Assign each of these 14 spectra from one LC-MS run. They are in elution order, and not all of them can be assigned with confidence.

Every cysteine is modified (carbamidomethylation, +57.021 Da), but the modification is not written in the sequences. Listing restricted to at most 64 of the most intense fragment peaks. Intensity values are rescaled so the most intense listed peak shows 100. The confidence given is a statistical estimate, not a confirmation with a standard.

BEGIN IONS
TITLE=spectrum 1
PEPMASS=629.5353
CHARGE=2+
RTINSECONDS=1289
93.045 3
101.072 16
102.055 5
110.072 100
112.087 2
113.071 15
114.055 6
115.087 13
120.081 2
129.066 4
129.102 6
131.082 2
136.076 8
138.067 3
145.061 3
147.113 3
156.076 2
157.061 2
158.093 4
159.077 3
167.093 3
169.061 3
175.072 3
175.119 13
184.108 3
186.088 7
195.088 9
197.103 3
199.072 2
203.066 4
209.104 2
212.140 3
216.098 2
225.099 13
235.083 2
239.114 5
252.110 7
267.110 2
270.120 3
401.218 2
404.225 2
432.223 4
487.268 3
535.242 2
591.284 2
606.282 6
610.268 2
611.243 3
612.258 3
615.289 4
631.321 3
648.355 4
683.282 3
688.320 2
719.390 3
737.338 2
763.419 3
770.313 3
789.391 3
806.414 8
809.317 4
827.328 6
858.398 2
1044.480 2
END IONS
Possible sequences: no reliable match

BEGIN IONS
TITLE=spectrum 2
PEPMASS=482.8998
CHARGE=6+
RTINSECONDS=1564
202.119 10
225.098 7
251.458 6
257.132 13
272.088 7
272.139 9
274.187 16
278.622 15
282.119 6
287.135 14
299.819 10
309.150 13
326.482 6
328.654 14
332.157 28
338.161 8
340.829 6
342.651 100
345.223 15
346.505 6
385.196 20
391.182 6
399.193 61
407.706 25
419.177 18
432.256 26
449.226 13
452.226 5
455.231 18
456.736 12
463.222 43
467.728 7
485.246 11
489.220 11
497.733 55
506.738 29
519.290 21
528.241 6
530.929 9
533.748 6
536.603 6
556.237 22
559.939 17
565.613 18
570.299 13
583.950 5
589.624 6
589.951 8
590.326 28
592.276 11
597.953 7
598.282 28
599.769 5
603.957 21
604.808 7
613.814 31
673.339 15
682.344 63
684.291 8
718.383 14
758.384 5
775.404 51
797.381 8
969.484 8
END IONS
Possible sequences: unassigned

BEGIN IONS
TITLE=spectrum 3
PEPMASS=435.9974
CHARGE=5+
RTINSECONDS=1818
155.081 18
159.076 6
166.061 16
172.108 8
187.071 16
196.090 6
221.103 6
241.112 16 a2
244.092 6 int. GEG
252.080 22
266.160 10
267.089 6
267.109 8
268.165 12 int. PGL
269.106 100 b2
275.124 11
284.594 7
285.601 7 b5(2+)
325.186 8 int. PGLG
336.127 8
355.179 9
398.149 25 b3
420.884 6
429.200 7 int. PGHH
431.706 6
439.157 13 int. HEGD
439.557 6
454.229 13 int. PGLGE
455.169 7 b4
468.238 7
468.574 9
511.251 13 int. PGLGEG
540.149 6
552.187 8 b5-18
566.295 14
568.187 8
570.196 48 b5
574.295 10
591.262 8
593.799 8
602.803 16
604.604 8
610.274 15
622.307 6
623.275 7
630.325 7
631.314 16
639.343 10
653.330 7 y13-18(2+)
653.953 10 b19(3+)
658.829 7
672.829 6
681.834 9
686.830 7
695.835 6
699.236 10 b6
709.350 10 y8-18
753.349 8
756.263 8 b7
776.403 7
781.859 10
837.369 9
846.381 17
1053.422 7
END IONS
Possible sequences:
1. MHEGDEGPGHHHKPGLGEGTP (90%)

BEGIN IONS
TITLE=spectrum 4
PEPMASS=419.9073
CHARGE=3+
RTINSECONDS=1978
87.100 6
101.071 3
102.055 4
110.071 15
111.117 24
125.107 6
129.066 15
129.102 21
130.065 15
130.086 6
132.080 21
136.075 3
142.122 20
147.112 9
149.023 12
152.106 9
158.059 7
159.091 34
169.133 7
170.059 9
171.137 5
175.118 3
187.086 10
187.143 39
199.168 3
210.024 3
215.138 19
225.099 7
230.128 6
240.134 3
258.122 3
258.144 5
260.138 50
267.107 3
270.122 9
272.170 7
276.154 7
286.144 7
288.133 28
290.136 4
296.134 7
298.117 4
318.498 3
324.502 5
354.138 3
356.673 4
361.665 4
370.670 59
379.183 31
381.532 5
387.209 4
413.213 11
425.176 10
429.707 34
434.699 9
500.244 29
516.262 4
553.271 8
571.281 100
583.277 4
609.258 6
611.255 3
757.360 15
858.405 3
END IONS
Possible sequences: unknown

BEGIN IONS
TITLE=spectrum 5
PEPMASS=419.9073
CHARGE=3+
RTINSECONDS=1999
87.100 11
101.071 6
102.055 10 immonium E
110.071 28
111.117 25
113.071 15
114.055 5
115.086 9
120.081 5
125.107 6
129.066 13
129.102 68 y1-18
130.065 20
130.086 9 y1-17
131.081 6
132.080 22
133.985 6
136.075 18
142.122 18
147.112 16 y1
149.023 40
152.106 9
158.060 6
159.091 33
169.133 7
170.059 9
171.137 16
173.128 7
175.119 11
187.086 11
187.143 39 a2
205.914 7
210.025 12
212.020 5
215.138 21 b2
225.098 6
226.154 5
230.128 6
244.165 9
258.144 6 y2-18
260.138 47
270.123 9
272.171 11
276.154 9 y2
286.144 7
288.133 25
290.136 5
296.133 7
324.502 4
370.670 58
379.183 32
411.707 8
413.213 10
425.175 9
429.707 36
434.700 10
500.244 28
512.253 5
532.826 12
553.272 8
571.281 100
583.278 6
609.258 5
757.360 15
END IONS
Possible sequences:
1. TLEGKLKDPEK (35%)
2. something else (65%)

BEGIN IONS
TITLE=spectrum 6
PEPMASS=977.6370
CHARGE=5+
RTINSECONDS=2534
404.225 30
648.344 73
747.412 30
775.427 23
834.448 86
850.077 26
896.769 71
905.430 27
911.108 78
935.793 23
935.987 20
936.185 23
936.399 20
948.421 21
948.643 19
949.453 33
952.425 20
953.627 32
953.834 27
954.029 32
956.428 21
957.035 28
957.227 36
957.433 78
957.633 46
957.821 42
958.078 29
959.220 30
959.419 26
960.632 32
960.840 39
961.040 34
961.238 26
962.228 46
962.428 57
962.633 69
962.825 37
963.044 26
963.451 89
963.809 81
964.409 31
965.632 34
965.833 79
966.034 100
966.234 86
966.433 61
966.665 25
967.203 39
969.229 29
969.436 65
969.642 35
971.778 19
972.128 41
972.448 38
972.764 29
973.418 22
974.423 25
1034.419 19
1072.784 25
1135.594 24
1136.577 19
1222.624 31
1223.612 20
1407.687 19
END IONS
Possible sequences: no confident match

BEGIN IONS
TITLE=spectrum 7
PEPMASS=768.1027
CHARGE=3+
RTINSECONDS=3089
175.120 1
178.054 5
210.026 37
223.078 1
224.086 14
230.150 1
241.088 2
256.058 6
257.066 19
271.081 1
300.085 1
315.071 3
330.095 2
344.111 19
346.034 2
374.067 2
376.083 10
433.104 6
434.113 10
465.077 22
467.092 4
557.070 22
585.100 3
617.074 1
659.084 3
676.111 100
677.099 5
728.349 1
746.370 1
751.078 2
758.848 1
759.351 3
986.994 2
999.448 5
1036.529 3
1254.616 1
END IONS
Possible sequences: unknown

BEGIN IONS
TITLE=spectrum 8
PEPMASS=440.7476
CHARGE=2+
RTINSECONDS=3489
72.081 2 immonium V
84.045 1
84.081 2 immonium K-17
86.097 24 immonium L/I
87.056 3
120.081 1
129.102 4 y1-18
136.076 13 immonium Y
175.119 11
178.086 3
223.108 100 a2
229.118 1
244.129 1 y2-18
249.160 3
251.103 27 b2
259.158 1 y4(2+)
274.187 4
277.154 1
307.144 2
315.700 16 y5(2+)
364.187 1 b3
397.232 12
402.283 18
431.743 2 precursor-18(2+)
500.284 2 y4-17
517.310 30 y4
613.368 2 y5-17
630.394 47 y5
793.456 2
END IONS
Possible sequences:
1. YSLVRDK (15%)
2. SYLVRDK (15%)
3. something else (70%)
The order of two neighbouring residues is in doubt.

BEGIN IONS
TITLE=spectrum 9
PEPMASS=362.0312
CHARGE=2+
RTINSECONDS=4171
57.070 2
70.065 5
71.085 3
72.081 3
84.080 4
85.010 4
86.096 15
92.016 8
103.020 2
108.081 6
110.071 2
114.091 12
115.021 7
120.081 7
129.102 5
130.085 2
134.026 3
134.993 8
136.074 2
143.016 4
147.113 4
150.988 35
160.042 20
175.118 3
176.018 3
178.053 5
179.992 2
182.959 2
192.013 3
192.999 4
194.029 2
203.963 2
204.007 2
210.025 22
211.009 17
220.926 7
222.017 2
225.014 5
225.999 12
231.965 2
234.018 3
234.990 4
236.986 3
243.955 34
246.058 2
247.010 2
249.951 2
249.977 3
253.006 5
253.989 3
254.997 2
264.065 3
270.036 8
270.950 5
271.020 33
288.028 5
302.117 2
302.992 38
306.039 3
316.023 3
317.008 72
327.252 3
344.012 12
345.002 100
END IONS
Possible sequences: unknown

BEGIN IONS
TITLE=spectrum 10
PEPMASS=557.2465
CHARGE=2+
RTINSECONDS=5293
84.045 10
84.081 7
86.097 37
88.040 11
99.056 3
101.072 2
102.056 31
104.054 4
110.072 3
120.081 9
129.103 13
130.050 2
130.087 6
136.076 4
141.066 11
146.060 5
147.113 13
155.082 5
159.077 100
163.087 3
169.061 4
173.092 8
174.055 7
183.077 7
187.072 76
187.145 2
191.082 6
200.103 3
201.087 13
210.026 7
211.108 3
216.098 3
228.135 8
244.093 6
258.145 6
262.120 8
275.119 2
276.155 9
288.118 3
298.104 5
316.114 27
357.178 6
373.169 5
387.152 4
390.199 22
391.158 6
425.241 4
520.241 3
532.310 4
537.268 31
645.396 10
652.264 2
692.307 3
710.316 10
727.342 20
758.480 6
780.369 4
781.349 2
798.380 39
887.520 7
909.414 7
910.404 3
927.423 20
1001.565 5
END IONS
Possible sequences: not identified

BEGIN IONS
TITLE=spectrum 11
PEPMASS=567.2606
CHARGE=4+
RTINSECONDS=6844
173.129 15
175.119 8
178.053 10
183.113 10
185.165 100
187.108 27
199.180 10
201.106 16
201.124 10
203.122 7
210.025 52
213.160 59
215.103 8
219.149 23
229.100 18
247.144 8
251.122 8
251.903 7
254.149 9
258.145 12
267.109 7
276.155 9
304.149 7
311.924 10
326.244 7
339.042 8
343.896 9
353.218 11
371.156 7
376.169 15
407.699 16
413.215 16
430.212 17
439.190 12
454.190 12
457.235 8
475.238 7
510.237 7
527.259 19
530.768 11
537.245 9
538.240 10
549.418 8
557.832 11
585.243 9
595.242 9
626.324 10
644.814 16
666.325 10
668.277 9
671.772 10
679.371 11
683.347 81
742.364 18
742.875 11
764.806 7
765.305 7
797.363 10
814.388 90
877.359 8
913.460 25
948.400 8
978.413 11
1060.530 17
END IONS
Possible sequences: unknown

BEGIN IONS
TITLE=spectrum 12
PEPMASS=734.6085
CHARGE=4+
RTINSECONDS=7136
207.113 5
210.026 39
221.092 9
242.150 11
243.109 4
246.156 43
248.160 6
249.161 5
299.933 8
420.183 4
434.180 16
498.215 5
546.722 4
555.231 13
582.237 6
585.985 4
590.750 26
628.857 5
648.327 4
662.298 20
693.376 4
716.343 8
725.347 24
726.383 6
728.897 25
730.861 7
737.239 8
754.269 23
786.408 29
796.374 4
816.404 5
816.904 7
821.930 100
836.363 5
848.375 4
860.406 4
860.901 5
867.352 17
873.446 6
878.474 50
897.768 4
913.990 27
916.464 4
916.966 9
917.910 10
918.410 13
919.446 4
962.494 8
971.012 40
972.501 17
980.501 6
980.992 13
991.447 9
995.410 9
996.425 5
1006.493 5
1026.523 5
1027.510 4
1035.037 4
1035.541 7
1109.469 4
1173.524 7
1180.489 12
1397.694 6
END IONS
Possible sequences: unidentified

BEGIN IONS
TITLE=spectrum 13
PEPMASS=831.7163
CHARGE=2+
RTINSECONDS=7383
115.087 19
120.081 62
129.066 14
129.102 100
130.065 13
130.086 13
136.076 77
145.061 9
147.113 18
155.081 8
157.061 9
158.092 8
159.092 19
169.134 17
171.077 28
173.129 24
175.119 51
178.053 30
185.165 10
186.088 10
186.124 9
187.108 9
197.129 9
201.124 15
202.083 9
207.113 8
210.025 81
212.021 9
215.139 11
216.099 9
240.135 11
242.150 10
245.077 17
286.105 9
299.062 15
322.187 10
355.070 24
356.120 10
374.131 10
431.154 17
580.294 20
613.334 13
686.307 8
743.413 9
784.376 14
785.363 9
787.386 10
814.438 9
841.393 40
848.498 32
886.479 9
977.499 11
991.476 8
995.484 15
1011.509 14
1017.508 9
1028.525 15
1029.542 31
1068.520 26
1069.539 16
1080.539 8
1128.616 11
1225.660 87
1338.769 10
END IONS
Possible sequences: unknown

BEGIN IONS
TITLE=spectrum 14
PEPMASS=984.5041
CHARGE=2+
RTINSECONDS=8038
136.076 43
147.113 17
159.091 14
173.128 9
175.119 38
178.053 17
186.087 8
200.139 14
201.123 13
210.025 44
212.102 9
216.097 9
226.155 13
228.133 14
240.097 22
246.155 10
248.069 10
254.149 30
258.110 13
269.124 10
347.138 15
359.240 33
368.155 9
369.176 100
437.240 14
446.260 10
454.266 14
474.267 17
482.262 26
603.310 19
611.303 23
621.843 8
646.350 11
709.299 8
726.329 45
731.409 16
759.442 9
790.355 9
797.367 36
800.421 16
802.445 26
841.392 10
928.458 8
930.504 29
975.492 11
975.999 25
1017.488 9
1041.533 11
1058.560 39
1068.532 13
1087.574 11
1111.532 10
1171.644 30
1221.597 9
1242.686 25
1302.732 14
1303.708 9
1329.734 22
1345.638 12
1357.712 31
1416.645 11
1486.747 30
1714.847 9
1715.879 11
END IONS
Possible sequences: no confident match

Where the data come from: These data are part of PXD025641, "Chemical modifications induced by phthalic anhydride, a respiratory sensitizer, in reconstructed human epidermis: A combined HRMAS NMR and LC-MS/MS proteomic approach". Sample organism: Homo sapiens. Sample details: material: reconstructed human epidermis. The proteins had been digested by trypsin. MS used: Q Exactive HF.